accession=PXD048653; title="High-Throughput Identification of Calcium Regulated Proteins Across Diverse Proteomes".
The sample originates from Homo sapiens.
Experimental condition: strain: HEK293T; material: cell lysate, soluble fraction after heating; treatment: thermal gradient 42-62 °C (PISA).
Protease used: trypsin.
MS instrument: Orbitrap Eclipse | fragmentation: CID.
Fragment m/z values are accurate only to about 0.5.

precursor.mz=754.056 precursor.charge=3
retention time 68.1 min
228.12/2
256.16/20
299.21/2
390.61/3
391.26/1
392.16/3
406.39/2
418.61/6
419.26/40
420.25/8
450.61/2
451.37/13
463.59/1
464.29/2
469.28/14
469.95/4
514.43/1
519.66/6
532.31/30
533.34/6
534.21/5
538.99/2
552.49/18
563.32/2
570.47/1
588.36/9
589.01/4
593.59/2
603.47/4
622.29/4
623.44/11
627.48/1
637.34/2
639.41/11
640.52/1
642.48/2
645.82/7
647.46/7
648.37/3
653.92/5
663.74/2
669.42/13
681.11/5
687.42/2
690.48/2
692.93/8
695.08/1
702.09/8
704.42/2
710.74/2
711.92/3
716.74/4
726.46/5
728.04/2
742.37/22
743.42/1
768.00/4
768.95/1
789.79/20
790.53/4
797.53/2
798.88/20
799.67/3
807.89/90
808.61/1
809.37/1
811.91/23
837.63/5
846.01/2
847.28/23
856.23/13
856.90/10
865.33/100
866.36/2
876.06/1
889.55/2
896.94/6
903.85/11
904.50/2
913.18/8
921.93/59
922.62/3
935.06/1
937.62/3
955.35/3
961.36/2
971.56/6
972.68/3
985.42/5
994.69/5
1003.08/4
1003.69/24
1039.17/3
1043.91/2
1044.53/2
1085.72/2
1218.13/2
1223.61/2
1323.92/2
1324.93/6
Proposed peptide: (ac)-AAAYLDPNLNHTPNSSTK(tmtpro)
Confidence: secure
Mods: acetylation on the N-terminus and a TMTpro tag on K18 | Calculated monoisotopic mass: 2259.1456 Da | Backbone bonds with an ion: 11 of 17 | Source protein: Focal adhesion kinase 1 (PTK2, Q05397)
Assignments:
451.37 y1
552.49 y2
639.41 y3
726.46 y4
937.62 y6
469.28 y6++
588.36 y8++
807.89 y12++
865.33 y13++
921.93 y14++
1003.08 y15++
669.42 y15+++
256.16 b3
419.26 b4
532.31 b5
647.46 b6
971.56 b9
768.00 b14++
228.12 a3
420.25 b4 iso1
533.34 b5 iso1
640.52 y3 iso1
648.37 b6 iso1
972.68 b9 iso1